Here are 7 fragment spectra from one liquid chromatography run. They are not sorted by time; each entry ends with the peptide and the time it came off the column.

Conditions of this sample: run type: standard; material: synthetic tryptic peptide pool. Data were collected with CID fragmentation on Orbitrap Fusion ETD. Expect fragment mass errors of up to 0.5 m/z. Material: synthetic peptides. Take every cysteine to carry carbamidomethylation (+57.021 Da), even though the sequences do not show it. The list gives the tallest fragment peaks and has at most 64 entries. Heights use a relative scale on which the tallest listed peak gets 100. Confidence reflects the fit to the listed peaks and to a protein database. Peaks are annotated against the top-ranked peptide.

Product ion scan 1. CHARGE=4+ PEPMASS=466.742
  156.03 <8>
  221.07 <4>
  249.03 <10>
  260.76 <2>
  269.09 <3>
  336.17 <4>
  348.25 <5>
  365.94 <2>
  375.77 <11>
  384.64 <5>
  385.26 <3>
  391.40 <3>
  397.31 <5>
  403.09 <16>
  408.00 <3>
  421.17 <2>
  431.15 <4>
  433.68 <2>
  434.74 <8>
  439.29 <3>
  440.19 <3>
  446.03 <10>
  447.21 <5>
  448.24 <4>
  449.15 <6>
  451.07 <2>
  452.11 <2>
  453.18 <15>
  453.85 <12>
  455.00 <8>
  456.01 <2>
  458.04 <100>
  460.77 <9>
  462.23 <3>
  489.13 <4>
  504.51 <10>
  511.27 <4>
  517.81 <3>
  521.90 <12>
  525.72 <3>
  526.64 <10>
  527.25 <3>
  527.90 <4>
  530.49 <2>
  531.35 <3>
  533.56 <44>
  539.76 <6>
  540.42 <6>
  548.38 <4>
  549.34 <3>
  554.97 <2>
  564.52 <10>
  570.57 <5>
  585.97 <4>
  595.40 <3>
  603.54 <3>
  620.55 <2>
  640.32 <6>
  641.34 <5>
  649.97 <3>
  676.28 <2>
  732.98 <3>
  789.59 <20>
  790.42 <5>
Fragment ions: 156.03 y1 | 249.03 b2-H2O | 269.09 y2 | 336.17 b3-H2O | 453.18 y7^2 | 504.51 y12^3 | 511.27 y4 | 521.90 y8^2 | 533.56 y13^3 | 640.32 y5 | 789.59 b13-H2O^2
Candidate peptides:
* EHSIVQKHHQEEIIH | high, 99%
Elution time: 13.5 minutes

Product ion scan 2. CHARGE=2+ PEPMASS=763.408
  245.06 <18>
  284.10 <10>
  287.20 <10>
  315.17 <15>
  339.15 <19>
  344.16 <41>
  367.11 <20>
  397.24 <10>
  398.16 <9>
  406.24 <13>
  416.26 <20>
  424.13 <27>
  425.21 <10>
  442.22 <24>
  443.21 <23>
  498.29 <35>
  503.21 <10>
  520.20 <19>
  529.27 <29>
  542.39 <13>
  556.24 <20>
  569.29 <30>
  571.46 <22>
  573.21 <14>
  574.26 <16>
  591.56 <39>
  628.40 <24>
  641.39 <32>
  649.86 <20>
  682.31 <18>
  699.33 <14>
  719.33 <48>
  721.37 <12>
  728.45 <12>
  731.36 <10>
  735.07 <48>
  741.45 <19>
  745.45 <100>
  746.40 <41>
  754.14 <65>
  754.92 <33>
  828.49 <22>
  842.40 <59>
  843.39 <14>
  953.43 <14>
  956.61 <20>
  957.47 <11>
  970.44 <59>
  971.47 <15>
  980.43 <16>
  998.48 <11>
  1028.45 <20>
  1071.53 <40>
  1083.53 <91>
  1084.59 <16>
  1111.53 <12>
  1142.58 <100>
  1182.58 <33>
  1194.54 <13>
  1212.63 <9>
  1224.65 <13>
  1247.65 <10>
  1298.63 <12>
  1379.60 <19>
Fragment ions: 245.06 b2 | 284.10 y2 | 344.16 b3 | 397.24 y3 | 498.29 y4 | 542.39 y9^2 | 556.24 b5 | 569.29 y5 | 641.39 y11^2 | 682.31 y6 | 754.14 precursor-H2O^2 | 842.40 y7 | 843.39 y7 13C | 953.43 y8-NH3 | 970.44 y8 | 971.47 y8 13C | 1028.45 b9 | 1083.53 y9 | 1084.59 y9 13C | 1111.53 b10-H2O | 1182.58 y10 | 1224.65 b11-H2O | 1379.60 b12
Candidate peptides:
* DEVVLQCIATIHK | high, 99%
Elution time: 36.9 minutes

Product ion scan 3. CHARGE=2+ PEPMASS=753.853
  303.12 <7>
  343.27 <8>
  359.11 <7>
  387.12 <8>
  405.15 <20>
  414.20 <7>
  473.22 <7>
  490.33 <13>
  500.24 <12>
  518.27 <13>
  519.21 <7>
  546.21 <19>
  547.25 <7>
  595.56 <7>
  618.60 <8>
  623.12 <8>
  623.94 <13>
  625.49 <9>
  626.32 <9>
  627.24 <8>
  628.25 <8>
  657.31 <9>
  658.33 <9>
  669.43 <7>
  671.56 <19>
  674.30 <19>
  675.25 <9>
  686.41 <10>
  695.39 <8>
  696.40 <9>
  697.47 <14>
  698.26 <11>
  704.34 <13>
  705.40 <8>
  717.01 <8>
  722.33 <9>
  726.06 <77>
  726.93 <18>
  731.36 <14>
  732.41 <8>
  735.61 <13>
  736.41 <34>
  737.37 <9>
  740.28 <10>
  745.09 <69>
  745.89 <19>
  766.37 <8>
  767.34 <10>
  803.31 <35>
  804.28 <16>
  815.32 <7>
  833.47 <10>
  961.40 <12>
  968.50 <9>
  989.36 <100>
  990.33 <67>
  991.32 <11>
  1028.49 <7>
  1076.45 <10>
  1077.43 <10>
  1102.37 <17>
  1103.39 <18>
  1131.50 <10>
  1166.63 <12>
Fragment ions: 303.12 y2 | 387.12 b4-H2O | 405.15 b4 | 414.20 y3-NH3 | 490.33 a5 | 500.24 b5-H2O | 518.27 b5 | 546.21 y4 | 547.25 y4 13C | 625.49 y9^2 | 674.30 y5 | 675.25 y5 13C | 686.41 b6-H2O | 697.47 y11^2 | 704.34 b6 | 705.40 b6 13C | 745.09 precursor-H2O^2 | 803.31 y6 | 804.28 y6 13C | 815.32 b7-H2O | 833.47 b7 | 961.40 b8 | 989.36 y7 | 990.33 y7 13C | 1076.45 b9 | 1102.37 y8
Candidate peptides:
* IGSFIWEQDQHF | high, 99%
Elution time: 45.2 minutes

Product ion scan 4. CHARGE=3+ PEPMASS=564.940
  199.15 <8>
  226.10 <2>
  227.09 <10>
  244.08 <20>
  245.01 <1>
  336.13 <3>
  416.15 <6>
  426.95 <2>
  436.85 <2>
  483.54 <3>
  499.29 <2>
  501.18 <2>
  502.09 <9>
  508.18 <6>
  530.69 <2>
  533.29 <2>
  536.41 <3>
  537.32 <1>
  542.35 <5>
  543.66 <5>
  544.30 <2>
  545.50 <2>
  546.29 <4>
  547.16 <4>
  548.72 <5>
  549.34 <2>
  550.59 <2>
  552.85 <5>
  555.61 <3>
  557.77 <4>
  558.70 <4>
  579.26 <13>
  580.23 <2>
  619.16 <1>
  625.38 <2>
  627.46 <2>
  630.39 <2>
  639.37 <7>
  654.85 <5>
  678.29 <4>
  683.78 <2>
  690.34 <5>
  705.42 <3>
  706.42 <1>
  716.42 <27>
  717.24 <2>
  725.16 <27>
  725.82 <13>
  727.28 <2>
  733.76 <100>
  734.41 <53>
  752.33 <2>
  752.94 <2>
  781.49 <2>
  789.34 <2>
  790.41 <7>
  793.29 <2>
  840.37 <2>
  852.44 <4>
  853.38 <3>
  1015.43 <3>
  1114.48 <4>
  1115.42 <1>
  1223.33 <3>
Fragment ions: 199.15 a2 | 226.10 y2-H2O | 227.09 b2 | 244.08 y2 | 416.15 y4 | 508.18 b9^2 | 548.72 b10-H2O^2 | 557.77 b10^2 | 579.26 y5 | 580.23 y5 13C | 630.39 b11-H2O^2 | 639.37 b11^2 | 654.85 y11^2 | 678.29 y6 | 690.34 y12^2 | 716.42 b13-H2O^2 | 725.82 b13^2 | 733.76 y13^2 | 790.41 y14^2 | 793.29 y7 | 1015.43 b9 | 1114.48 b10 | 1115.42 b10 13C
Candidate peptides:
* LLSAAHCFDVYGDPK | high, 99%
Elution time: 33.0 minutes

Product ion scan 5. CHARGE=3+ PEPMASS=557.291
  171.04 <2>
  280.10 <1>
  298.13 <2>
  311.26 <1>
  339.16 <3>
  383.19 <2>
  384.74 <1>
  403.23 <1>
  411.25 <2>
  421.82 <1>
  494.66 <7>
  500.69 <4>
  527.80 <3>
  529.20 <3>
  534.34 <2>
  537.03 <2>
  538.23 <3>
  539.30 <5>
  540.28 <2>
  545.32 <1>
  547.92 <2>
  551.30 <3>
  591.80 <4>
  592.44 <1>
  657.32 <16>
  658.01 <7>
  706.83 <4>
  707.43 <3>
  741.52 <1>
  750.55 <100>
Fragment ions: 171.04 b2 | 339.16 b4-H2O | 500.69 y13^3 | 534.34 y9^2 | 551.30 precursor-H2O^3 | 591.80 y10^2 | 657.32 y11^2 | 706.83 y12^2 | 750.55 y13^2
Candidate peptides:
* AVSVMDSLVHDILDR | high, 99%
Elution time: 55.9 minutes

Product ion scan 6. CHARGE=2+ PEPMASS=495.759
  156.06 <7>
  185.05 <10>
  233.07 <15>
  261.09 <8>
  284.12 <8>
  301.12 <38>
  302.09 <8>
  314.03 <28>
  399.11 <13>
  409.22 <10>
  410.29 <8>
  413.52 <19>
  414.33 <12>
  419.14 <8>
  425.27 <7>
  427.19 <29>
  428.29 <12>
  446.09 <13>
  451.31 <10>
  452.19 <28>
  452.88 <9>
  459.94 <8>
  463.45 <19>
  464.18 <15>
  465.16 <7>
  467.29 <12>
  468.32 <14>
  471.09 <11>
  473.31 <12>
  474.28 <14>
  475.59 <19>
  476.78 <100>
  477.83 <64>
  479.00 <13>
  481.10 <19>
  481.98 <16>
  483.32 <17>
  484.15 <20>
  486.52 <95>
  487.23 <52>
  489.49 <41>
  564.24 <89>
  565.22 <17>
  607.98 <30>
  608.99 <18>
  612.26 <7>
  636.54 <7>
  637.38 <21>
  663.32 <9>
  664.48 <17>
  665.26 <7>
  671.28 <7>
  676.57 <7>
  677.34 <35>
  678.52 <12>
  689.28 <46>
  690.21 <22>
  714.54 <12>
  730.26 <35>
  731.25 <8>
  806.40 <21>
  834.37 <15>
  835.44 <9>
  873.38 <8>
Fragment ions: 185.05 b2 | 314.03 b3 | 399.11 a4 | 409.22 b4-H2O | 427.19 b4 | 452.19 y9^2 | 484.15 b5 | 486.52 precursor-H2O^2 | 564.24 y6 | 565.22 y6 13C | 612.26 b6 | 671.28 a7 | 677.34 y7 | 678.52 y7 13C | 806.40 y8 | 873.38 b9
Candidate peptides:
* SPELGKSSSV | high, 99%
Elution time: 19.1 minutes

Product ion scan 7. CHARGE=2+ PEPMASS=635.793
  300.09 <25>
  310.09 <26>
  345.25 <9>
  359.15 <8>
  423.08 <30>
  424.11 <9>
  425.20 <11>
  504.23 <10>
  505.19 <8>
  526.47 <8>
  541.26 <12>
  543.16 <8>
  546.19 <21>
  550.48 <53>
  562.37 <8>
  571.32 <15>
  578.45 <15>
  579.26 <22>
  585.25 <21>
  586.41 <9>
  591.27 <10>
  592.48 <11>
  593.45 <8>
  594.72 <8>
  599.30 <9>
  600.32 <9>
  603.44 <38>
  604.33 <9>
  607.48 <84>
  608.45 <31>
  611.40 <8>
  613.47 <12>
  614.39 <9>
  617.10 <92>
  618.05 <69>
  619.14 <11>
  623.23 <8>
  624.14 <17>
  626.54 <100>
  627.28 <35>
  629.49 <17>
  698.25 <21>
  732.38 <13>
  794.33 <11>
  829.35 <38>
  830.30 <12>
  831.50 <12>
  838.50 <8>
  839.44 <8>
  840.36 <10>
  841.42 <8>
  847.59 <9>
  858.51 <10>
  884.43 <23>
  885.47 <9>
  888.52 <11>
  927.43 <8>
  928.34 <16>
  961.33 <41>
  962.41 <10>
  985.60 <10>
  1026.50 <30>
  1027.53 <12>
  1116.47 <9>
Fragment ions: 310.09 y2 | 425.20 y3 | 585.25 y4 | 586.41 y4 13C | 626.54 precursor-H2O^2 | 698.25 y5 | 829.35 y6 | 830.30 y6 13C | 928.34 y7 | 961.33 b9 | 962.41 b9 13C | 1116.47 y9
Candidate peptides:
* PGSTVMLCDYK | high, 99%
Elution time: 29.4 minutes